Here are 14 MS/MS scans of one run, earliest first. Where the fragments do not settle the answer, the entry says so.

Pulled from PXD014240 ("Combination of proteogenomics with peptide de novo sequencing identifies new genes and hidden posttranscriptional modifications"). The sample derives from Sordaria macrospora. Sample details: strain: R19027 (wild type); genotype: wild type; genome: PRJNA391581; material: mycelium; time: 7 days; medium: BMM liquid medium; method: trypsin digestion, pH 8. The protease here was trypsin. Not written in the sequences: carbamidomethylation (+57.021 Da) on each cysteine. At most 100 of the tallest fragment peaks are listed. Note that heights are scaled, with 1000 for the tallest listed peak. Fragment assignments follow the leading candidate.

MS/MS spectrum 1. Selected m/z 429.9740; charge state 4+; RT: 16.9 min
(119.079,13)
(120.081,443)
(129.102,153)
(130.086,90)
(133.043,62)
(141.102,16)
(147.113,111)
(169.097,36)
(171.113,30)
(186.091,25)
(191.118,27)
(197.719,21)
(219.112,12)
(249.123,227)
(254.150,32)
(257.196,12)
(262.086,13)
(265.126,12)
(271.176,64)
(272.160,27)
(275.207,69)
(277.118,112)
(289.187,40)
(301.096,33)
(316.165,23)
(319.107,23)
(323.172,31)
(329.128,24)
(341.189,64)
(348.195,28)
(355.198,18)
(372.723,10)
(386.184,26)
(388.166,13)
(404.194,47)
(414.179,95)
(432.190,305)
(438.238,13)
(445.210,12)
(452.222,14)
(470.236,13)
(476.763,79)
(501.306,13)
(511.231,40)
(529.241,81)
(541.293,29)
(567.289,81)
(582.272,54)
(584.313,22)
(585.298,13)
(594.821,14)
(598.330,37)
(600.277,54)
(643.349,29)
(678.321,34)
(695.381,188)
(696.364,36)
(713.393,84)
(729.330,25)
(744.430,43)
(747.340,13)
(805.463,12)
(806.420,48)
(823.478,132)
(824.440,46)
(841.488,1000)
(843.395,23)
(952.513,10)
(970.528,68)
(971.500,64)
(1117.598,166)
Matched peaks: 147.113 y1 +K, 275.207 y2 +K, 501.306 y4 +PE, 744.430 y6 +SR, 372.723 y6++, 841.488 y7 +P, 970.528 y8 +E, 1117.598 y9 +F, 594.821 y10++ +A, 643.349 y11++ +P, 171.113 b2 +LG, 272.160 b3 +T, 432.190 b4 +C, 529.241 b5 +P, 600.277 b6 +A, 747.340 b7 +F, 129.102 y1-H2O, 130.086 y1-NH3, 257.196 y2-H2O, 823.478 y7-H2O, 952.513 y8-H2O, 476.763 y8-H2O++, 254.150 b3-H2O, 414.179 b4-H2O, 511.231 b5-H2O, 582.272 b6-H2O, 729.330 b7-H2O, 404.194 a4, 141.102 internal PA-CO, 169.097 internal PA, 191.118 internal AF-CO, 219.112 internal AF, 249.123 internal FE-CO, 262.086 internal TC, 277.118 internal FE, 301.096 internal GTC-H2O, 316.165 internal PAF, 319.107 internal GTC, 329.128 internal CPA, 355.198 internal PEK, 445.210 internal PAFE, 470.236 internal EPSR, 567.289 internal PSRPE, 695.381 internal PSRPEK, 120.081 imm. F, 133.043 imm. C(cam)
Peptide candidates:
1. LGTCPAFEPSRPEKK (confidence 0.99)
Molecular formula: C75H121N21O23S; Order taken from the database: L1-G2, S10-R11, P12-E13

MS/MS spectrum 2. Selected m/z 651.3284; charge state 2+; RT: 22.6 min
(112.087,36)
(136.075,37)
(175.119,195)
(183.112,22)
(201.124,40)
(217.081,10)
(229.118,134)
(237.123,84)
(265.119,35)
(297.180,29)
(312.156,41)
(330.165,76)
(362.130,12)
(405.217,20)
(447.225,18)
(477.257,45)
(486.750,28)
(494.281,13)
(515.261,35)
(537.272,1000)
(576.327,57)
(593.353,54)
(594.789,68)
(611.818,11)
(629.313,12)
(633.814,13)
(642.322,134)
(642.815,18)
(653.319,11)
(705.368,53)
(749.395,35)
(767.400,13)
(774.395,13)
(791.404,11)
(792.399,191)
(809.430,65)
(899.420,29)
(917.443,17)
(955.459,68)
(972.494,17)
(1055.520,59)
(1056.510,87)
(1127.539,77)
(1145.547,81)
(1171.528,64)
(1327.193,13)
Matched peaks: 175.119 y1 +R, 494.281 y3 +YR, 593.353 y4 +V, 809.430 y6 +SE, 405.217 y6++, 972.494 y7 +Y, 486.750 y7++, 537.272 y8++ +T, 594.789 y9++ +D, 229.118 b2 +LD, 330.165 b3 +T, 1127.539 b9, 477.257 y3-NH3, 576.327 y4-NH3, 705.368 y5-NH3, 791.404 y6-H2O, 792.399 y6-NH3, 955.459 y7-NH3, 1055.520 y8-H2O, 1056.510 y8-NH3, 1171.528 y9-NH3, 312.156 b3-H2O, 201.124 a2, 642.322 precursor-H2O++, 642.815 precursor-NH3++, 217.081 internal DT, 237.123 internal TY-CO, 265.119 internal TY, 112.087 imm. R-NH3, 136.075 imm. Y
Peptide candidates:
1. LDTYSEVYRR (confidence 0.99)
Molecular formula: C57H88N16O19; Order taken from the database: S5-E6, Y8-R9

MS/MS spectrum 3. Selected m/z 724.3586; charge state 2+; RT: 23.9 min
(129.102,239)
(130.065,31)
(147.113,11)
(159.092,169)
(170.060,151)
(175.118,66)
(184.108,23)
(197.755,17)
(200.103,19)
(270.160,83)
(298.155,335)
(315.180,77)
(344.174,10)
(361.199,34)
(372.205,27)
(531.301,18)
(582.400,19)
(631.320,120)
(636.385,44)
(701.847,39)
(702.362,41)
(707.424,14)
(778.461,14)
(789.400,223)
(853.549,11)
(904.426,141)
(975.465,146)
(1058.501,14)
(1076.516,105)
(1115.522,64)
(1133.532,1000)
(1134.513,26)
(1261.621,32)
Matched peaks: 175.118 y1 +R, 361.199 y2 +W, 531.301 y4 +AV, 702.362 y6 +GN, 789.400 y7 +S, 904.426 y8 +D, 975.465 y9 +A, 1076.516 y10 +T, 1133.532 y11 +G, 1261.621 y12 +K, 631.320 y12++, 315.180 b2 +WK, 372.205 b3 +G, 344.174 y2-NH3, 1058.501 y10-H2O, 1115.522 y11-H2O, 298.155 b2-NH3, 159.092 imm. W
Peptide candidates:
1. WKGTADSGNAVWR (confidence 0.99)
Molecular formula: C64H94N20O19; Order taken from the database: G8-N9, A10-V11

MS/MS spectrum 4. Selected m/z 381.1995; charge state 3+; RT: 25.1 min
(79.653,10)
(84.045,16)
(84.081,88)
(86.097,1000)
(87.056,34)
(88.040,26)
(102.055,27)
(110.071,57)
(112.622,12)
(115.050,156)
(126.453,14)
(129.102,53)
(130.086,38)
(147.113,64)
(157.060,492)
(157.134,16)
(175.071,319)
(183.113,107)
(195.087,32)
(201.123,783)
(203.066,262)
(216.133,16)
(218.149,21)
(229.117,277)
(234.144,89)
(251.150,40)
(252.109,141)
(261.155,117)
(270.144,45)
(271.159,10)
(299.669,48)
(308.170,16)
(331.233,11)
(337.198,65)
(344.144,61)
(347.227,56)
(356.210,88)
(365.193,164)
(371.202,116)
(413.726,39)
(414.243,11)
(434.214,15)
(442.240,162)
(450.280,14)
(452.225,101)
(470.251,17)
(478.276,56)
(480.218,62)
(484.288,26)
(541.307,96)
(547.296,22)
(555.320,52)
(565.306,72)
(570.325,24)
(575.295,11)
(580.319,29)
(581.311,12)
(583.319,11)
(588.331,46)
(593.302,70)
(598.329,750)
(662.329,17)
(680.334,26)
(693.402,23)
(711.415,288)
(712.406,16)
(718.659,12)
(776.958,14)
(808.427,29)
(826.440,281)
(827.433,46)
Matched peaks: 147.113 y1 +K, 234.144 y2 +S, 347.227 y3 +L, 484.288 y4 +H, 541.307 y5 +G, 271.159 y5++, 598.329 y6 +G, 299.669 y6++, 711.415 y7 +L, 356.210 y7++, 826.440 y8 +D, 413.726 y8++, 203.066 b2 +SD, 129.102 y1-H2O, 130.086 y1-NH3, 216.133 y2-H2O, 580.319 y6-H2O, 693.402 y7-H2O, 808.427 y8-H2O, 175.071 a2, 87.056 internal GG-CO, 115.050 internal GG, 183.113 internal LS-H2O, 195.087 internal GH, 201.123 internal LS, 229.117 internal DL, 251.150 internal HL, 252.109 internal GGH, 308.170 internal GHL, 344.144 internal DLD, 365.193 internal LGGH, 84.081 imm. K-NH3, 86.097 imm. L/I, 88.040 imm. D, 110.071 imm. H
Peptide candidates:
1. SDLDLGGHLSK (confidence 0.99)
Molecular formula: C48H80N14O18; Order taken from the database: S1-D2
Probable second peptide in the scan: RVDALEQIAK (3+, m/z 381.56): 218.149 y2, 331.233 y3, 371.202 b3, 442.240 b4, 555.320 b5, 588.331 y5

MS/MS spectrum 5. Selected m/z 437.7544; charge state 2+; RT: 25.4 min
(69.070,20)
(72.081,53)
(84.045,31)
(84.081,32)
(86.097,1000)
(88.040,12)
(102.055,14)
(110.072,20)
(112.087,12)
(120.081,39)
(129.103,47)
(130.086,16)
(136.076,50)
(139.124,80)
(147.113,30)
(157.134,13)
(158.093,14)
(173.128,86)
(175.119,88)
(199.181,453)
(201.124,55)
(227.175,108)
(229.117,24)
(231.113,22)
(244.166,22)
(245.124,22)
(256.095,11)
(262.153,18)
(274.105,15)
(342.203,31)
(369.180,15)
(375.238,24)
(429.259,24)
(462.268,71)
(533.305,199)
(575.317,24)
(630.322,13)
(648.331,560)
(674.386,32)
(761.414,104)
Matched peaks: 175.119 y1 +R, 262.153 y2 +S, 375.238 y3 +I, 462.268 y4 +S, 533.305 y5 +A, 648.331 y6 +D, 761.414 y7 +L, 227.175 b2 +IL, 342.203 b3 +D, 158.093 y1-NH3, 245.124 y2-NH3, 630.322 y6-H2O, 199.181 a2, 173.128 internal SI-CO, 201.124 internal SI, 229.117 internal LD, 256.095 internal DAS-H2O, 274.105 internal DAS, 86.097 imm. L/I, 88.040 imm. D, 112.087 imm. R-NH3
Peptide candidates:
1. ILDASISR (confidence 0.99)
Molecular formula: C37H67N11O13; Order taken from the database: none

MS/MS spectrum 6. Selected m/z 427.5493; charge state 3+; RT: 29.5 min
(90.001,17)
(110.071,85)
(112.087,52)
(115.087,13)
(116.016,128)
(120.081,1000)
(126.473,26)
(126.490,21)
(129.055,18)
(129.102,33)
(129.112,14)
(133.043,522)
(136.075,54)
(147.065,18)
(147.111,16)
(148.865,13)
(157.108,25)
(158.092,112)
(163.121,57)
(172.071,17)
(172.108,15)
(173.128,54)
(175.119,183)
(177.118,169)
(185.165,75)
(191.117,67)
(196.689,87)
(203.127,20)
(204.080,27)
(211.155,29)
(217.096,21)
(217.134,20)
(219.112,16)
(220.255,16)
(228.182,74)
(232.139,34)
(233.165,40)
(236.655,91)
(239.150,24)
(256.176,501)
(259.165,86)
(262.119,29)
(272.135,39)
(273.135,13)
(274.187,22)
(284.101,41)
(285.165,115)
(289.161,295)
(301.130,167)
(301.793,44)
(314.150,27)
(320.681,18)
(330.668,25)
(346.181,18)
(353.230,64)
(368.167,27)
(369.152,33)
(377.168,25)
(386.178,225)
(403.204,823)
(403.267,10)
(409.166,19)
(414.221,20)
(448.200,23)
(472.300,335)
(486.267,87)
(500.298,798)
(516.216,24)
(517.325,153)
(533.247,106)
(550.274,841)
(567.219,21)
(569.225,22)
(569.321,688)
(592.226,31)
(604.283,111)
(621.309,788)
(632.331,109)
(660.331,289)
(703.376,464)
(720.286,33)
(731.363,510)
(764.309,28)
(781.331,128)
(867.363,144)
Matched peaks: 175.119 y1 +R, 232.139 y2 +G, 289.161 y3 +G, 403.204 y4 +N, 550.274 y5 +F, 621.309 y6 +A, 256.176 b2 +RV, 353.230 b3 +P, 177.118 b3++, 500.298 b4 +F, 660.331 b5 +C, 330.668 b5++, 731.363 b6 +A, 157.108 y1-H2O, 158.092 y1-NH3, 272.135 y3-NH3, 386.178 y4-NH3, 533.247 y5-NH3, 604.283 y6-NH3, 764.309 y7-NH3, 239.150 b2-NH3, 120.081 b2-NH3++, 129.112 a1, 228.182 a2, 472.300 a4, 632.331 a5, 172.071 internal NG, 191.117 internal AF-CO, 219.112 internal AF, 262.119 internal FN, 112.087 imm. R-NH3, 133.043 imm. C(cam)
Peptide candidates:
1. RVPFCAFNGGR (confidence 0.99)
Molecular formula: C56H85N19O14S; Order taken from the database: R1-V2

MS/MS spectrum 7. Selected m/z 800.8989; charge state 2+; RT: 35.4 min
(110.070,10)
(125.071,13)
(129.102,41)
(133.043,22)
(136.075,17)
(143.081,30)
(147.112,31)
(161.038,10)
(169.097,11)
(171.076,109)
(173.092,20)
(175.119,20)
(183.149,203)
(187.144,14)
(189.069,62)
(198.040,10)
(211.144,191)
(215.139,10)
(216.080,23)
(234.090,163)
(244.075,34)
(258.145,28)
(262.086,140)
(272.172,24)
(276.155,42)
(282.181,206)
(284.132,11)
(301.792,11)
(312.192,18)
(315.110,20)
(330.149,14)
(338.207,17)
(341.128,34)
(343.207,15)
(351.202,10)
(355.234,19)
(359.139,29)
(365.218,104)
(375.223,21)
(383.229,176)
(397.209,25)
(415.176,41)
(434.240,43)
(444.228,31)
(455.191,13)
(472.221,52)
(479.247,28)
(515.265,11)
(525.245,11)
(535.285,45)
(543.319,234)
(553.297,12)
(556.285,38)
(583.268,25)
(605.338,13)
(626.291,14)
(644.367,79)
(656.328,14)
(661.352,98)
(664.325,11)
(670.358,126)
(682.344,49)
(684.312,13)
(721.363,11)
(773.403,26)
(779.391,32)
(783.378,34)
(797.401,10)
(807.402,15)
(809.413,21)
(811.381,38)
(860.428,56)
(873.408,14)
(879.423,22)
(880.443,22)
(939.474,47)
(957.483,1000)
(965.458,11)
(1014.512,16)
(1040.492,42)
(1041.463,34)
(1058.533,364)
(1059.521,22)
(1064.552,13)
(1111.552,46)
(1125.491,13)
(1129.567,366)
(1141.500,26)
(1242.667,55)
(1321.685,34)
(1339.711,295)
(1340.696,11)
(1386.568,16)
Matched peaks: 147.112 y1 +K, 276.155 y2 +E, 375.223 y3 +V, 543.319 y5 +PA, 644.367 y6 +T, 773.403 y7 +E, 860.428 y8 +S, 957.483 y9 +P, 479.247 y9++, 1058.533 y10 +T, 1129.567 y11 +A, 1242.667 y12 +L, 1339.711 y13 +P, 670.358 y13++, 262.086 b2 +CT, 359.139 b3 +P, 472.221 b4 +L, 129.102 y1-H2O, 258.145 y2-H2O, 939.474 y9-H2O, 1111.552 y11-H2O, 556.285 y11-H2O++, 1321.685 y13-H2O, 661.352 y13-H2O++, 244.075 b2-H2O, 341.128 b3-H2O, 525.245 b5-H2O, 626.291 b6-H2O, 133.043 a1, 234.090 a2, 444.228 a4, 169.097 internal PA, 173.092 internal AT, 183.149 internal PL-CO, 211.144 internal PL, 282.181 internal PLA, 312.192 internal TPL, 383.229 internal TPLA, 397.209 internal PAVE, 583.268 internal PSETPA
Peptide candidates:
1. CTPLATPSETPAVEK (confidence 0.99)
Molecular formula: C68H113N17O25S; Order taken from the database: C1-T2, P11-A12

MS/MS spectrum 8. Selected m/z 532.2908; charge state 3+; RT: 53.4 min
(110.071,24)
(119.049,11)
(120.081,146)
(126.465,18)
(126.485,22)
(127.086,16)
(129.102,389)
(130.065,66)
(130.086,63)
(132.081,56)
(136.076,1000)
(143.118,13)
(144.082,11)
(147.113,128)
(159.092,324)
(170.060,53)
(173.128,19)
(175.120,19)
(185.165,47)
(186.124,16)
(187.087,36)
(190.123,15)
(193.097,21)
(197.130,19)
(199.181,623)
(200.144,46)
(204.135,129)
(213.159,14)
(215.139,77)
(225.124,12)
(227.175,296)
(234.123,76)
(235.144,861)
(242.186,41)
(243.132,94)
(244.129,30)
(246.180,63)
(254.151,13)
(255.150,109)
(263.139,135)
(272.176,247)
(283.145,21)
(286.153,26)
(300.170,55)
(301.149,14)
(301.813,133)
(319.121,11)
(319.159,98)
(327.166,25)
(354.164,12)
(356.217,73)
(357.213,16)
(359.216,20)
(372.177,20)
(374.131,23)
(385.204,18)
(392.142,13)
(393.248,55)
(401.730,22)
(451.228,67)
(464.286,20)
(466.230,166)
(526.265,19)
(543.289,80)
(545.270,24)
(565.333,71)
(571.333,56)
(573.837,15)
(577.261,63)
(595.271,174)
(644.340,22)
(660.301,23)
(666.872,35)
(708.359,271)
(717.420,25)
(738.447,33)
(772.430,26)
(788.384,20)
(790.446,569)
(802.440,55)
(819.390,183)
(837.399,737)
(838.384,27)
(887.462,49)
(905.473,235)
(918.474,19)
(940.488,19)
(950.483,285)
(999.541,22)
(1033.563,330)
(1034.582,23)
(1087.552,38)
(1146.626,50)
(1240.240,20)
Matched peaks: 147.113 y1 +K, 246.180 y2 +V, 393.248 y3 +F, 197.130 y3++, 464.286 y4 +A, 565.333 y5 +T, 790.446 y7 +PQ, 905.473 y8 +D, 1033.563 y9 +K, 573.837 y10++ +L, 666.872 y11++ +W, 263.139 b2 +YV, 129.102 y1-H2O, 130.086 y1-NH3, 772.430 y7-H2O, 887.462 y8-H2O, 788.384 b6-NH3, 235.144 a2, 242.186 internal LK, 244.129 internal KD, 272.176 internal WL-CO, 286.153 internal VW, 300.170 internal WL, 301.149 internal QTA, 327.166 internal PQT, 357.213 internal LKD, 543.289 internal WLKD, 545.270 internal PQTAF, 644.340 internal PQTAFV, 120.081 imm. F, 136.076 imm. Y, 159.092 imm. W
Peptide candidates:
1. YVWLKDPQTAFVK (confidence 0.99)
Molecular formula: C78H115N17O19; Order taken from the database: Y1-V2, P7-Q8
Probable second peptide in the scan: ILEIEFDGK (2+, m/z 532.29): 204.135 y2, 227.175 b2, 319.159 y3, 356.217 b3, 466.230 y4, 595.271 y5, 708.359 y6, 837.399 y7, 950.483 y8

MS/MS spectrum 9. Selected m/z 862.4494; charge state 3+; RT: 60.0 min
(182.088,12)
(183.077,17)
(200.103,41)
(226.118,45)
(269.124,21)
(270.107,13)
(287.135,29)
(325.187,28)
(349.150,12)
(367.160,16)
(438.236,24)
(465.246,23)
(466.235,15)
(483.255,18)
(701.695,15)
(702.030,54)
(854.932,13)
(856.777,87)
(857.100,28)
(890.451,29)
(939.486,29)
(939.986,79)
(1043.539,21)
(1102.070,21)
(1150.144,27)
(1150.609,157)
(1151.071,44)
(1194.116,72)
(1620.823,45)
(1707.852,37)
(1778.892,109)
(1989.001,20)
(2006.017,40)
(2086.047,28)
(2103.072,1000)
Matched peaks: 1620.823 y15, 1707.852 y16 +S, 1778.892 y17 +A, 939.486 y18++ +V, 2006.017 y19 +Q, 2103.072 y20 +P, 200.103 b2 +QA, 287.135 b3 +S, 483.255 b5 +PV, 1989.001 y19-NH3, 2086.047 y20-NH3, 183.077 b2-NH3, 269.124 b3-H2O, 270.107 b3-NH3, 367.160 b4-NH3, 465.246 b5-H2O, 856.777 precursor-NH3+++, 226.118 internal PQ, 325.187 internal VPQ
Peptide candidates:
1. QASPVPQVASPALSTGSGNNPFFRR (confidence 0.90)
Molecular formula: C113H177N35O35; Order taken from the database: Q1-A2, P4-V5, P11-R25

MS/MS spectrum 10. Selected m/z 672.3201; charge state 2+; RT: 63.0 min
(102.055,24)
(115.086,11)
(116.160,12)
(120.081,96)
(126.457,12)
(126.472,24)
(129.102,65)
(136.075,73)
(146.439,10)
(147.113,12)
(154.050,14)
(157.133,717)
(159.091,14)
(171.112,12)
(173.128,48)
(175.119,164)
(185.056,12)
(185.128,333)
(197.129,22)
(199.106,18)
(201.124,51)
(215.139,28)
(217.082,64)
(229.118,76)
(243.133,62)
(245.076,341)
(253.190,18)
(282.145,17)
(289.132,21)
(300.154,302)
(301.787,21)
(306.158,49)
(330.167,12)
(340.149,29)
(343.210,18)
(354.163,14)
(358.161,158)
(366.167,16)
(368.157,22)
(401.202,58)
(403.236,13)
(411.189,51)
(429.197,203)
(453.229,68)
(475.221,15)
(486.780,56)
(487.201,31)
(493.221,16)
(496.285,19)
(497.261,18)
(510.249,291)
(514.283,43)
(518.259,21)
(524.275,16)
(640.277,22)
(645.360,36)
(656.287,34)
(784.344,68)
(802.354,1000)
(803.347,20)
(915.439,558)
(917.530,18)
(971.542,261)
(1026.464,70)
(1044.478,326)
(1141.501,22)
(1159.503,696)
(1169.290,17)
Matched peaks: 175.119 y1 +R, 306.158 y2 +M, 453.229 y3 +F, 510.249 y4 +G, 802.354 y6 +EY, 915.439 y7 +I, 1044.478 y8 +E, 1159.503 y9 +D, 185.128 b2 +AL, 300.154 b3 +D, 429.197 b4 +E, 289.132 y2-NH3, 493.221 y4-NH3, 656.287 y5-NH3, 784.344 y6-H2O, 1026.464 y8-H2O, 1141.501 y9-H2O, 282.145 b3-H2O, 411.189 b4-H2O, 524.275 b5-H2O, 157.133 a2, 401.202 a4, 201.124 internal LD-CO, 215.139 internal EI-CO, 217.082 internal DE-CO, 229.118 internal LD, 243.133 internal EI, 245.076 internal DE, 340.149 internal LDE-H2O, 358.161 internal LDE, 368.157 internal YGF, 487.201 internal DEIE, 102.055 imm. E, 120.081 imm. F, 136.075 imm. Y
Peptide candidates:
1. ALDEIEYGFMR (confidence 0.99)
Molecular formula: C60H90N14O19S; Order taken from the database: A1-L2, E6-Y7

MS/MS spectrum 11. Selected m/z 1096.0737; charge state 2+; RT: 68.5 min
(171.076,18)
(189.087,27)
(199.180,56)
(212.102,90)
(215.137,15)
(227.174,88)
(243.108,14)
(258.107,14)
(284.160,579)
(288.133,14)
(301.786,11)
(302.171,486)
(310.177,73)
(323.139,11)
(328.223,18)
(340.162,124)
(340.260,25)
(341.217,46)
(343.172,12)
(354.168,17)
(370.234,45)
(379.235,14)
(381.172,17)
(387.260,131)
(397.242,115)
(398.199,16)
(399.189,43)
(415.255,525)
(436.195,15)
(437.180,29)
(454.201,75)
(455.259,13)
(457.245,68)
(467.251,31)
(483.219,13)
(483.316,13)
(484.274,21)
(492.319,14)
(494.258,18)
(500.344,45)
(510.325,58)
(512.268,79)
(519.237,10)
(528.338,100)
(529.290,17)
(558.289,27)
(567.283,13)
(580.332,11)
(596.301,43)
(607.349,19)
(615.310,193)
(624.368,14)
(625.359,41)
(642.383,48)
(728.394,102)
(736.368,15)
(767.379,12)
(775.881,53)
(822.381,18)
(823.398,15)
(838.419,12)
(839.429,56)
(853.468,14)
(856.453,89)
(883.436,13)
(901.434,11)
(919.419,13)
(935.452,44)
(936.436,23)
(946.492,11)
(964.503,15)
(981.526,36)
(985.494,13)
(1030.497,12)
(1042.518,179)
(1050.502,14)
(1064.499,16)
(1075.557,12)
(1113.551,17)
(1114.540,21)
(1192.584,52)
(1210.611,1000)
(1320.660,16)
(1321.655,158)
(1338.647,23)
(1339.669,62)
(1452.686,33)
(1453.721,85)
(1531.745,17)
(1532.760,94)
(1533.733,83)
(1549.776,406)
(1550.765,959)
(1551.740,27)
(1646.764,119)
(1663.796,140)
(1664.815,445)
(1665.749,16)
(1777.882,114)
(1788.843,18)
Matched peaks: 310.177 y2 +YK, 457.245 y3 +F, 558.289 y4 +T, 615.310 y5 +G, 728.394 y6 +I, 856.453 y7 +Q, 985.494 y8 +E, 1042.518 y9 +G, 1113.551 y10 +A, 1210.611 y11 +P, 1338.647 y12 +Q, 1452.686 y13 +N, 1549.776 y14 +P, 1663.796 y15 +N, 189.087 b2 +ST, 302.171 b3 +L, 415.255 b4 +L, 528.338 b5 +I, 642.383 b6 +N, 853.468 b8 +PN, 981.526 b9 +Q, 839.429 y7-NH3, 1192.584 y11-H2O, 1320.660 y12-H2O, 1321.655 y12-NH3, 1531.745 y14-H2O, 1532.760 y14-NH3, 1646.764 y15-NH3, 823.398 y15-H2O++, 171.076 b2-H2O, 284.160 b3-H2O, 397.242 b4-H2O, 510.325 b5-H2O, 624.368 b6-H2O, 625.359 b6-NH3, 964.503 b9-NH3, 387.260 a4, 500.344 a5, 199.180 internal LL-CO, 212.102 internal NP, 215.137 internal TL, 227.174 internal LL, 243.108 internal NQ, 258.107 internal EQ, 328.223 internal TLL, 340.162 internal PNQ, 340.260 internal LLI, 341.217 internal LIN, 454.201 internal NPNQ, 483.219 internal PAGEQ, 596.301 internal PAGEQI
Peptide candidates:
1. STLLINPNQPAGEQIGTFYK (confidence 0.99)
Molecular formula: C99H155N25O31; Order taken from the database: S1-T2, Y19-K20

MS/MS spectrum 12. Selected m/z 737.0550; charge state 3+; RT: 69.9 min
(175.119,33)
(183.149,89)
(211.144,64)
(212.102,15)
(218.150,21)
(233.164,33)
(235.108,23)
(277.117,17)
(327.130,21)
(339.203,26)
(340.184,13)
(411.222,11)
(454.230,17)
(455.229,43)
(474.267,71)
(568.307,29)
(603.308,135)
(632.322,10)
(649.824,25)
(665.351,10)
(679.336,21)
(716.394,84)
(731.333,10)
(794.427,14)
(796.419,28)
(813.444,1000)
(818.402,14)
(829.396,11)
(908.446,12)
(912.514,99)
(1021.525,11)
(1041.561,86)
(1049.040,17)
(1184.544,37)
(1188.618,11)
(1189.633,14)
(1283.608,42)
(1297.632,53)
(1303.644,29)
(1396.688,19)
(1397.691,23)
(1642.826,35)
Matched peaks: 175.119 y1 +R, 474.267 y4 +AVE, 603.308 y5 +E, 716.394 y6 +L, 813.444 y7 +P, 912.514 y8 +V, 1041.561 y9 +E, 1188.618 y10 +F, 1303.644 y11 +D, 211.144 b2 +IP, 568.307 b5 +NDK, 665.351 b6 +P, 1021.525 b9 +LQD, 1297.632 b11 +FE, 1396.688 b12 +V, 796.419 y7-NH3, 183.149 a2, 212.102 internal PN, 277.117 internal FE, 327.130 internal PND, 339.203 internal PLQ, 340.184 internal PLE, 411.222 internal PLEA, 454.230 internal PLQD, 1397.691 b12 M+1
Peptide candidates:
1. IPNDKPLQDFEVPLEAVER (confidence 0.99)
Molecular formula: C99H157N25O32; Order taken from the database: I1-P2, N3-K5, L7-Q8, A16-E18

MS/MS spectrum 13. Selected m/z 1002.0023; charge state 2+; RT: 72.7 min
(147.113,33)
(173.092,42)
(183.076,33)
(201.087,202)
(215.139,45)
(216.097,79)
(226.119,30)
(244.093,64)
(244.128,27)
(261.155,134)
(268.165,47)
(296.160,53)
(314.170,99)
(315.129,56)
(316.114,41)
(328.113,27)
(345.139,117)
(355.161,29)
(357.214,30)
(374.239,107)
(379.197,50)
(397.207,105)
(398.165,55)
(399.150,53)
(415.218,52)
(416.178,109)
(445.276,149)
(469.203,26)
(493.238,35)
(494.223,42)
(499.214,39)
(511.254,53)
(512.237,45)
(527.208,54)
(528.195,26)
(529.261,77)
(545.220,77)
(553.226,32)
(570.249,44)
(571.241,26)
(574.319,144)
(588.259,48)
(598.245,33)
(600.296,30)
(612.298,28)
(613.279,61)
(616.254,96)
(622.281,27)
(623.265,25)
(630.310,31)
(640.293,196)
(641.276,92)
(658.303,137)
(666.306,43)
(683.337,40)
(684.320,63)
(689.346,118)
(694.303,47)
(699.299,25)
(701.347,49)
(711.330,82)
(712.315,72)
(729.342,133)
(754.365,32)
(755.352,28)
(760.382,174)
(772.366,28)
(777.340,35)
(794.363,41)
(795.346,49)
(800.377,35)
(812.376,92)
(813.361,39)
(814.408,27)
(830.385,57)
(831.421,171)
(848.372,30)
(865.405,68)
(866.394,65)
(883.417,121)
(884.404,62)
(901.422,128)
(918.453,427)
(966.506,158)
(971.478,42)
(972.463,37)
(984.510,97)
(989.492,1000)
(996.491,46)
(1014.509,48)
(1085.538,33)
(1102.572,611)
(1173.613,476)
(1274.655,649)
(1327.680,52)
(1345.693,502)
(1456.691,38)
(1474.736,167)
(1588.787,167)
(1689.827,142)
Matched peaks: 147.113 y1 +K, 261.155 y2 +N, 374.239 y3 +L, 445.276 y4 +A, 574.319 y5 +E, 689.346 y6 +D, 760.382 y7 +A, 831.421 y8 +A, 918.453 y9 +S, 989.492 y10 +A, 1102.572 y11 +I, 1173.613 y12 +A, 1274.655 y13 +T, 1345.693 y14 +A, 1474.736 y15 +E, 1588.787 y16 +N, 1689.827 y17 +T, 201.087 b2 +EA, 314.170 b3 +I, 415.218 b4 +T, 529.261 b5 +N, 658.303 b6 +E, 729.342 b7 +A, 830.385 b8 +T, 901.422 b9 +A, 1014.509 b10 +I, 1085.538 b11 +A, 244.128 y2-NH3, 357.214 y3-NH3, 971.478 y10-H2O, 972.463 y10-NH3, 1327.680 y14-H2O, 183.076 b2-H2O, 296.160 b3-H2O, 397.207 b4-H2O, 511.254 b5-H2O, 512.237 b5-NH3, 640.293 b6-H2O, 641.276 b6-NH3, 711.330 b7-H2O, 712.315 b7-NH3, 812.376 b8-H2O, 813.361 b8-NH3, 883.417 b9-H2O, 884.404 b9-NH3, 996.491 b10-H2O, 173.092 a2, 630.310 a6, 701.347 a7, 215.139 internal IT, 216.097 internal TN, 244.093 internal NE, 315.129 internal NEA, 316.114 internal ADE, 345.139 internal TNE, 416.178 internal TNEA
Peptide candidates:
1. EAITNEATAIASAADEALNK (confidence 0.99)
Molecular formula: C83H139N23O34; Order taken from the database: E1-A2

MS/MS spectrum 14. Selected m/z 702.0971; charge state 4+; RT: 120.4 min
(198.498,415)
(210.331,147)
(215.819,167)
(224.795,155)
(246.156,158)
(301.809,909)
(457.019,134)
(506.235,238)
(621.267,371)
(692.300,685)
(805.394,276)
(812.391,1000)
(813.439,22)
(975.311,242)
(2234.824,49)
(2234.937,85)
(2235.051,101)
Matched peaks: 246.156 y2 +AR, 506.235 y4 +ME, 621.267 y5 +D, 692.300 y6 +A, 805.394 y7 +L, 812.391 b7
Peptide candidates:
1. DHEFILGVADTSITSLAETLADMEAR (confidence 0.60)